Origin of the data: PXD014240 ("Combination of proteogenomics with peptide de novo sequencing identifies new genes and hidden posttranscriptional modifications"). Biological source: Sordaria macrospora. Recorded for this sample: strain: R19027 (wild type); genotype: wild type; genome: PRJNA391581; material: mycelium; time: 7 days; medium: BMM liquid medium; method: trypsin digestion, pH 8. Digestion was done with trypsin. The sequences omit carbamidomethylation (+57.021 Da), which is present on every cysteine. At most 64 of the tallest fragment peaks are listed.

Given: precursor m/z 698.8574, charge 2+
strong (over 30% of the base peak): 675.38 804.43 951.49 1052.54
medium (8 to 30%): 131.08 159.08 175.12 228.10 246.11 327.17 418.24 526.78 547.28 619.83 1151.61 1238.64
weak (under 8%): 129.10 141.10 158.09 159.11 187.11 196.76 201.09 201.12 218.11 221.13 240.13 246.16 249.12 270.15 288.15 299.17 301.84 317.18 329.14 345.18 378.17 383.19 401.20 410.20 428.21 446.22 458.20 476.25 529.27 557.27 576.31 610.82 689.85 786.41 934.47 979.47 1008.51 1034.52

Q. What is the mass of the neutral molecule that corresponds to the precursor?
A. Subtract 1.00728 from the m/z and multiply the result by 2: 1395.700 Da.

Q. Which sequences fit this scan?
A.
1. SASVTFEKETAAR (99%)

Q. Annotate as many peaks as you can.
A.
- a2, 131.08
- y1-NH3, 158.09
- b2, 159.08
- internal-SV-CO, 159.11
- y1, 175.12
- internal-SV, 187.11
- internal-VT, 201.12
- a3, 218.11
- internal-TF-CO, 221.13
- b3-H2O, 228.10
- b3, 246.11
- y2, 246.16
- internal-TF, 249.12
- internal-SVT-H2O, 270.15
- internal-SVT, 288.15
- a4, 317.18
- b4-H2O, 327.17
- b4, 345.18
- internal-TFE, 378.17
- y4, 418.24
- b5-H2O, 428.21
- b5, 446.22
- y8++, 476.25
- y9++, 526.78
- y5-H2O, 529.27
- y5, 547.28
- y10++, 576.31
- y11-H2O++, 610.82
- y11++, 619.83
- y6, 675.38
- precursor-H2O++, 689.85
- y7-H2O, 786.41
- y7, 804.43
- y8-NH3, 934.47
- y8, 951.49
- b9, 979.47
- y9-H2O, 1034.52
- y9, 1052.54
- y10, 1151.61
- y11, 1238.64